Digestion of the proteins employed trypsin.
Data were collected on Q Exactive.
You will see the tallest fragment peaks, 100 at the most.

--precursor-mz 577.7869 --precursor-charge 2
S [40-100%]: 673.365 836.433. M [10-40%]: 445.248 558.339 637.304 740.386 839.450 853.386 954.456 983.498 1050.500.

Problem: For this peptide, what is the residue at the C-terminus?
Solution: Arginine (R)

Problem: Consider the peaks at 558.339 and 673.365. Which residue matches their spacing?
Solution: Delta = 115.026; match: aspartate (D) (residue mass 115.027).

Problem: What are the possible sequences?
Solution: NGFYDLQAAR
Probability: 99%

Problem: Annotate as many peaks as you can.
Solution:
- 445.248: y4
- 558.339: y5
- 673.365: y6
- 836.433: y7
- 983.498: y8